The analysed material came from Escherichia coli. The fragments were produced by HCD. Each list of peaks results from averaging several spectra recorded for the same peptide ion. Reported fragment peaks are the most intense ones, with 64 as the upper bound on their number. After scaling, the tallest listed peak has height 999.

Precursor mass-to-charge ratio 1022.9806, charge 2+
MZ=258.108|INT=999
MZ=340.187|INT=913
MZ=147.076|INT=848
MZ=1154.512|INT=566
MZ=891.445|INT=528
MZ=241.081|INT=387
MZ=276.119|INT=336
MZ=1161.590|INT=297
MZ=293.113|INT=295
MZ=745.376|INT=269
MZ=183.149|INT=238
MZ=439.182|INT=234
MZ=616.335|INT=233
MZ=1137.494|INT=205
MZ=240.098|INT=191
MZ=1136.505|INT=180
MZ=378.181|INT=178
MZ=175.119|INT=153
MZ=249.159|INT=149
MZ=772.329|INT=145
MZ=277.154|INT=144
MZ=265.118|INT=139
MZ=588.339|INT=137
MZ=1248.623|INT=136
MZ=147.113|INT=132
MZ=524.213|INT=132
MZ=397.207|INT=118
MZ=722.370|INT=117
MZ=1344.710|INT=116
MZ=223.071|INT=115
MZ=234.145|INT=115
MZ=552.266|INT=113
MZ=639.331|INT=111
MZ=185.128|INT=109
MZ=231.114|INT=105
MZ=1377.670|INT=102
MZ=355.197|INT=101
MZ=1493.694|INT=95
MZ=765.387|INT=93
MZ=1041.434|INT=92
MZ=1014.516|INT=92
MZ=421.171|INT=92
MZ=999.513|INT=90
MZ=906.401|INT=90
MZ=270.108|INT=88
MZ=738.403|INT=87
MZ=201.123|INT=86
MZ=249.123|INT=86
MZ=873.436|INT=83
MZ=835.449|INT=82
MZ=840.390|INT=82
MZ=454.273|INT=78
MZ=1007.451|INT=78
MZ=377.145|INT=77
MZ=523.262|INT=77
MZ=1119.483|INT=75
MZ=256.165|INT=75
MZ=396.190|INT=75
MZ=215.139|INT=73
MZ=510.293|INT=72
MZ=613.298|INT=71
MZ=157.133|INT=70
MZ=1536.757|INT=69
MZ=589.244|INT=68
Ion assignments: 147.08: y1 +Q, 276.12: y2 +E, 439.18: y3 +Y, 552.27: y4 +L, 891.45: y7 +PLE, 249.12: b2 +FT, 396.19: b3 +F, 772.33: b6 +FND, 1041.43: b9 +PDG, 1154.51: b10 +L, 1493.69: b13 +PLE, 258.11: y2-H2O, 421.17: y3-H2O, 873.44: y7-H2O, 231.11: b2-H2O, 378.18: b3-H2O, 1136.51: b10-H2O, 1137.49: b10-NH3, 249.16: internal LY-CO, 265.12: internal YE-CO, 270.11: internal PDG, 277.15: internal LY, 293.11: internal YE, 340.19: internal PLE, 377.15: internal FND, 524.21: internal FFND, 616.34: internal PLELY, 745.38: internal PLELYE
Best match: FTFFNDPDGLPLELYEQ
Match confidence: very strong, 99%
Modified residues: none; Theoretical neutral mass: 2043.9466 Da; Explained intensity: 64%; Cleavages seen: 9 of 16; Residues the ladder does not order: F1-T2, F4-D6, P7-G9, P11-E13